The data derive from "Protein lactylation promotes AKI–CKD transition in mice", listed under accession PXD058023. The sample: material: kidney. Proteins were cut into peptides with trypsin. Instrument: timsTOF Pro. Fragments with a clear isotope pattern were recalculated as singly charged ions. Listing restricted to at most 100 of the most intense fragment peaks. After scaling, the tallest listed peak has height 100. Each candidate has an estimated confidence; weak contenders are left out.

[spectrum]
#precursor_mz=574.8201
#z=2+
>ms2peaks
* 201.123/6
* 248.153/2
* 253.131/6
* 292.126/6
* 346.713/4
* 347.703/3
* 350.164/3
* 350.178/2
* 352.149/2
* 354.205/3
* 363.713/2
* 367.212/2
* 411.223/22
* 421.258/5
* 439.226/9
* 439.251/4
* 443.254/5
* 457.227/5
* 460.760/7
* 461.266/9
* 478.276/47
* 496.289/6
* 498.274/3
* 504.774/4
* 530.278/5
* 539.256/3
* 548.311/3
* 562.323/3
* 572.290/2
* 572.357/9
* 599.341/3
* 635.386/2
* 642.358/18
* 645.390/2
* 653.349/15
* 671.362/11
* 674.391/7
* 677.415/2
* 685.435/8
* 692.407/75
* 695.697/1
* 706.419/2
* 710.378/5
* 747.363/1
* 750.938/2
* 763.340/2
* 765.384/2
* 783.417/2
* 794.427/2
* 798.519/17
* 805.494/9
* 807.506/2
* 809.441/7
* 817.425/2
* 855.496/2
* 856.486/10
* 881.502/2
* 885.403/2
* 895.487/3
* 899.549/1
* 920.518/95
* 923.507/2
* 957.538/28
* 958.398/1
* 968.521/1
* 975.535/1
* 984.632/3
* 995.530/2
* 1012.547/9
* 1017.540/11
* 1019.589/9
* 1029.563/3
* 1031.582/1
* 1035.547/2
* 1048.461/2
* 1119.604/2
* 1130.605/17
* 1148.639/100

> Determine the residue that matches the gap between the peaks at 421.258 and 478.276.
Gap 57.018: glycine (G), residue mass 57.021.

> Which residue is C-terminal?
It is arginine (R).

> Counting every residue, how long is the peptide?
A total of 9 residues.

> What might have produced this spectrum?
EVDIK[hydroxyisobutyryl]GVFR
Estimated probability: 90%

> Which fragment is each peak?
mz,ion
201.123,a2
346.713,y5++
421.258,y3
457.227,b4
460.760,y7++
478.276,y4
653.349,b5-H2O
671.362,b5
692.407,y5
710.378,b6-H2O
805.494,y6
809.441,b7-H2O
920.518,y7
1019.589,y8

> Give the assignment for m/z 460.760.
m/z 460.760: y7++, the last 7 residues (DIKGVFR), charge 2+.

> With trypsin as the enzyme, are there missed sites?
Zero.

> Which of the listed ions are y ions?
y3, y4, y5, y6, y7 and y8.